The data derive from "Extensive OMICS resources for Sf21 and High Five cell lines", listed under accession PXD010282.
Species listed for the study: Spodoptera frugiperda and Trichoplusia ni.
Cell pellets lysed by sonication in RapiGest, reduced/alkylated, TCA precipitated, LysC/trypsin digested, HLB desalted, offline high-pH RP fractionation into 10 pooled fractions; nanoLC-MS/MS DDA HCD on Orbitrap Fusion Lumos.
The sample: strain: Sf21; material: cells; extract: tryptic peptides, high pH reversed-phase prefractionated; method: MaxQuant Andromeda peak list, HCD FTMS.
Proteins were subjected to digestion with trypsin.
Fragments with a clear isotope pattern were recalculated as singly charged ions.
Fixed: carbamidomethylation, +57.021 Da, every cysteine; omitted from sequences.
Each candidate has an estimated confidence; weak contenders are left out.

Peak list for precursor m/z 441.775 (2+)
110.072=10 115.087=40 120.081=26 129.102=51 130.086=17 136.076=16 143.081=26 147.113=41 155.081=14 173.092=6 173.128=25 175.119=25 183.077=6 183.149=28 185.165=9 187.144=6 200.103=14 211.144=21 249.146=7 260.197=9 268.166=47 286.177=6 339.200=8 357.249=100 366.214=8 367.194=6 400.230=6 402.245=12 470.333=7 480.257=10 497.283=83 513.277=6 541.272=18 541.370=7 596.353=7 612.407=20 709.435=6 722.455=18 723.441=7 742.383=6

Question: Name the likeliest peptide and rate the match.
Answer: AAQAAIPIK
Conf.: 0.99

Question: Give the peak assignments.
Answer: a2 (115.087), y1-H2O (129.102), y1-NH3 (130.086), b2 (143.081), y1 (147.113), y2 (260.197), y3 (357.249), y4 (470.333), y5 (541.370), y6 (612.407), y7-NH3 (723.441)

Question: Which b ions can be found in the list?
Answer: b2.